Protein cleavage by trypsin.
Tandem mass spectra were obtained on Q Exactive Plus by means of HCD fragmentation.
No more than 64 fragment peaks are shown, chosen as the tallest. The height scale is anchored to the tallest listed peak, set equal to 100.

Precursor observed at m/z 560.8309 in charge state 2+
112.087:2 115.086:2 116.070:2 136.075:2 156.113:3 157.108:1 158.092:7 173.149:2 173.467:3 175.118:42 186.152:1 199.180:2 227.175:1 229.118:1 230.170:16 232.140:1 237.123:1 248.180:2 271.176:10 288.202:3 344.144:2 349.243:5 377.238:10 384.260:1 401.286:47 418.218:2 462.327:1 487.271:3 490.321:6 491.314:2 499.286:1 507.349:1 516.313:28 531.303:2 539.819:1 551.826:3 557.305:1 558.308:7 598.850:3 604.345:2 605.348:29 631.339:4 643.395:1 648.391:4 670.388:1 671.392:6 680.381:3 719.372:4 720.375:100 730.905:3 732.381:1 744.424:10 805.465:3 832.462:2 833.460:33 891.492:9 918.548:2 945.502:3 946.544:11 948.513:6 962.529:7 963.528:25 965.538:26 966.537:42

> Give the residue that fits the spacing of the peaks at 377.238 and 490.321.
The gap is 113.083, which matches leucine or isoleucine (L/I), residue mass 113.084.

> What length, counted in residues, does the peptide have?
7 residues.

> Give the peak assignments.
720.375: b_4 | 401.286: y_3 | 175.118: y_1 | 833.460: b_5 | 605.348: b_3 | 516.313: y_4 | 230.170: cleaved tag | 946.544: b_6 | 744.424: y_6 | 271.176: y_2-NH3 | 377.238: b_1 | 158.092: y_1-NH3 | 490.321: b_2 | 349.243: a_1 | 631.339: y_5 | 288.202: y_2 | 551.826: p-H2O 2+ | 805.465: a_5 | 918.548: a_6 | 344.144: LDD internal | 112.087: immonium R-NH3 | 199.180: IL-CO internal | 499.286: y_4-NH3 | 227.175: IL internal | 384.260: y_3-NH3 | 229.118: LD internal | 462.327: a_2 | 157.108: y_1-H2O

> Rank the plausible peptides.
(+229.16)-FLDDILR (prob. 0.99)

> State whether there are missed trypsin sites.
Zero missed sites.